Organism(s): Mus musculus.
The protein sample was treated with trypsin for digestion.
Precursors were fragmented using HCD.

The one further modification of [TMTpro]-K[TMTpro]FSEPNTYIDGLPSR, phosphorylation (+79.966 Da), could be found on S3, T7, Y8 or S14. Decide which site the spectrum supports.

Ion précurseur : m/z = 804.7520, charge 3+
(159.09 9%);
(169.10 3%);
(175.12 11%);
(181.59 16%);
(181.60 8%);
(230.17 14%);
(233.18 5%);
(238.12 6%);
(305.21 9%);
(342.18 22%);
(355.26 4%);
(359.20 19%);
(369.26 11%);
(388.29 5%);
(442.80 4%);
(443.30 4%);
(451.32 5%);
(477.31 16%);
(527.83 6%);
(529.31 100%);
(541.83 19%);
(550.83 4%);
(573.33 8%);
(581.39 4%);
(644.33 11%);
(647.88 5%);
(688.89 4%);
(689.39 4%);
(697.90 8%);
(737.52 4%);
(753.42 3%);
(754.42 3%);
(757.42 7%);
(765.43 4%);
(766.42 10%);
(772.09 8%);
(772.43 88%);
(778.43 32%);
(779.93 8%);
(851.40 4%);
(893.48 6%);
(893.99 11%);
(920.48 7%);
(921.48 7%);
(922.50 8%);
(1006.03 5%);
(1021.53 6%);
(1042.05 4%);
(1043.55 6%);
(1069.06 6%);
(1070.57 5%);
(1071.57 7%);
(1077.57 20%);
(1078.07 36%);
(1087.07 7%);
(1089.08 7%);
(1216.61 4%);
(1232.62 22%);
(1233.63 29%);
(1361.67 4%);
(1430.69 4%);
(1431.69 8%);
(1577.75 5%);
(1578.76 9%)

S3, not T7, is consistent with y(9) at 1021.53, y(11) at 1232.62 and y(12) at 1361.67. y(8) at 920.48, y(9) at 1021.53 and y(11) at 1232.62 can be matched with the modification on S3, but not with it on Y8. A fit to y(3) at 359.20, y(5) at 529.31 and y(11) at 1232.62 is obtained with S3 and not with S14. Modified at S3: [TMTpro]-K[TMTpro]FS[Phospho]EPNTYIDGLPSR.

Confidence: near certain, 99%
Ion assignments: 529.31 (y(5)) | 1233.63 (y(11) isotope) | 1232.62 (y(11)) | 342.18 (y(3)-NH3) | 359.20 (y(3)) | 541.83 (b(4)-H3PO4++) | 477.31 (b(3)-H3PO4++) | 893.99 (b(10)-H3PO4++ isotope) | 644.33 (y(6)) | 175.12 (y(1)) | 369.26 (b(1)++) | 1578.76 (y(14)-H3PO4 isotope) | 305.21 (intact tag) | 772.09 (p-H3PO4+++) | 697.90 (b(7)-H3PO4++) | 757.42 (y(7)) | 921.48 (y(8) isotope) | 920.48 (y(8)) | 1021.53 (y(9)) | 893.48 (b(10)-H3PO4++) | 1577.75 (y(14)-H3PO4) | 737.52 (b(1)) | 1430.69 (y(13)-H3PO4) | 1361.67 (y(12)) | 442.80 (b(2)++)